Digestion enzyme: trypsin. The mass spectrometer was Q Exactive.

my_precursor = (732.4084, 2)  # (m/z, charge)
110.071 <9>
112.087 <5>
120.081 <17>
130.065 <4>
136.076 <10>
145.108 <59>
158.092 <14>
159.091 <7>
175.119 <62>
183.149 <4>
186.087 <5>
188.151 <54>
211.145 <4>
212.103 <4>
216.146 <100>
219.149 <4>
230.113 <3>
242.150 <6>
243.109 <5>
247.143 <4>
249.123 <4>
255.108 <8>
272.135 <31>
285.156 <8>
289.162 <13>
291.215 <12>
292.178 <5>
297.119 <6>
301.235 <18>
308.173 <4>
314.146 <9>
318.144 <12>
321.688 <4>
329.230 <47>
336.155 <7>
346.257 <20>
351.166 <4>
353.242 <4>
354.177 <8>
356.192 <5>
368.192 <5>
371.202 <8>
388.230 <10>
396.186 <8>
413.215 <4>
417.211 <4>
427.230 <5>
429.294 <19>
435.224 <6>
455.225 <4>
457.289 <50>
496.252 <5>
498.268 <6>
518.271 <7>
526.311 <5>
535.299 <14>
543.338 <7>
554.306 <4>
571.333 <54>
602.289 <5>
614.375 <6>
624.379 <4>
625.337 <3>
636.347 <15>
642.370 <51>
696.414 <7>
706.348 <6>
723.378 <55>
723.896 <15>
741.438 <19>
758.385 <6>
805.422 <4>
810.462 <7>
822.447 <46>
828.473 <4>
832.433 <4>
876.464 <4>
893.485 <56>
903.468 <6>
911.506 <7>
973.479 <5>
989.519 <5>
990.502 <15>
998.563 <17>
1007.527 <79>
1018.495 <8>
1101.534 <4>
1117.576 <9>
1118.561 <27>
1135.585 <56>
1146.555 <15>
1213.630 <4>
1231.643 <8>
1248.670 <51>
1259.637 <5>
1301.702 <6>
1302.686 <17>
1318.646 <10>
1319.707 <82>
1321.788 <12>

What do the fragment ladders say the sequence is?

Precursor record: m/z 732.4084 | charge 2+ | neutral mass 1462.802 Da.

y ladder as read from the C-terminus, with water plus a proton (19.018) as the base:
y1 175.119: +156.101 = R
y2 289.162: +114.043 = N
y3 388.230: +99.068 = V
y4 535.299: +147.069 = F
y5 636.347: +101.048 = T
y6 723.378: +87.031 = S
y7 822.447: +99.069 = V
y8 893.485: +71.038 = A
y9 1007.527: +114.042 = N
y10 1135.585: +128.058 = Q
y11 1248.670: +113.085 = L/I
Between the last y ion and the whole peptide (MH+): 215.14 = A with the terminal +144.10

The b ladder begins at 1.007 (a proton) and is read from the N-terminus:
b1 216.146: +215.139 = A with the terminal +144.10
b2 329.230: +113.084 = L/I
b3 457.289: +128.059 = Q
b4 571.333: +114.044 = N
b5 642.370: +71.037 = A
b6 741.438: +99.068 = V
b7 828.473: +87.035 = S

This spectrum was matched to [iTRAQ4plex]-ALQNAVSTFVNR, which has a computed mass of 1462.801 Da. The steps do not tell L from I, so the letters chosen there are not shown by the ladders.

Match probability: 0.99
Peaks accounted for:
| m/z | ion |
|---|---|
| 216.15 | b1 |
| 1007.53 | y9 |
| 175.12 | y1 |
| 145.11 | whole tag |
| 893.49 | y8 |
| 1135.59 | y10 |
| 723.38 | y6 |
| 188.15 | a1 |
| 571.33 | b4 |
| 1248.67 | y11 |
| 642.37 | b5 |
| 457.29 | b3 |
| 329.23 | b2 |
| 822.45 | y7 |
| 272.14 | y2-NH3 |
| 1118.56 | y10-NH3 |
| 429.29 | a3 |
| 741.44 | b6 |
| 301.24 | a2 |
| 120.08 | F immonium |
| 990.50 | y9-NH3 |
| 723.90 | prec-NH3++ |
| 636.35 | y5 |
| 535.30 | y4 |
| 158.09 | y1-NH3 |
| 289.16 | y2 |
| 318.14 | internal-STF-H2O |
| 388.23 | y3 |
| 314.15 | internal-QNA |
| 1117.58 | y10-H2O |
| 1231.64 | y11-NH3 |
| 371.20 | y3-NH3 |
| 285.16 | internal-NAV |
| 543.34 | a4 |
| 336.16 | internal-STF |
| 911.51 | b8-H2O |
| 810.46 | b7-H2O |
| 518.27 | y4-NH3 |
| 614.38 | a5 |
| 435.22 | internal-VSTF |
| 242.15 | internal-LQ |
| 706.35 | y6-NH3 |
| 243.11 | internal-QN |
| 112.09 | R-NH3 immonium |
| 427.23 | internal-LQNA |
| 356.19 | internal-LQN |
| 186.09 | internal-NA |
| 989.52 | y9-H2O |
| 249.12 | internal-TF |
| 219.15 | internal-FV-CO |
| 413.22 | internal-QNAV |
| 554.31 | b4-NH3 |
| 805.42 | y7-NH3 |
| 247.14 | internal-FV |
| 876.46 | y8-NH3 |
| 828.47 | b7 |
| 625.34 | b5-NH3 |